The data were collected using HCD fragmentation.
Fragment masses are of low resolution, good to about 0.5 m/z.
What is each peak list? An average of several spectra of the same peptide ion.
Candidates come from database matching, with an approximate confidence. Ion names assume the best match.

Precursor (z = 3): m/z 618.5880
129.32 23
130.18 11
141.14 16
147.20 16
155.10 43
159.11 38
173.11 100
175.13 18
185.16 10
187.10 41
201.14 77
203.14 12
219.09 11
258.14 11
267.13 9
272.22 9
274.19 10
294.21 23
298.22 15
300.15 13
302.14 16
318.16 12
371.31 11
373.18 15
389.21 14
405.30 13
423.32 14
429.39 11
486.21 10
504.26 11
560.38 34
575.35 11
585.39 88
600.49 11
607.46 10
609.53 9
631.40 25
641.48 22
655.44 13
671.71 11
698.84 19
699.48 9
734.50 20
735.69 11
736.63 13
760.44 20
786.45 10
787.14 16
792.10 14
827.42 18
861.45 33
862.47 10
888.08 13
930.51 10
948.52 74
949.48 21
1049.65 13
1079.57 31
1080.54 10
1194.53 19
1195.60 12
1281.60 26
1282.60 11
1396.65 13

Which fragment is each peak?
[(147.20, "y1"), (173.11, "a2"), (201.14, "b2"), (272.22, "b3"), (294.21, "y2"), (405.30, "y3-H2O"), (423.32, "y3"), (560.38, "y4"), (631.40, "y5"), (641.48, "y11 2+"), (698.84, "y12 2+"), (734.50, "y13 2+"), (760.44, "y6"), (792.10, "y14 2+"), (827.42, "y15 2+"), (861.45, "y7"), (862.47, "y7 iso1"), (930.51, "y8-H2O"), (948.52, "y8"), (949.48, "y8 iso1"), (1079.57, "y9"), (1080.54, "y9 iso1"), (1194.53, "y10"), (1195.60, "y10 iso1"), (1281.60, "y11"), (1282.60, "y11 iso1"), (1396.65, "y12")]

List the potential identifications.
AEADADSDMSTEAHEFK - very high, 99%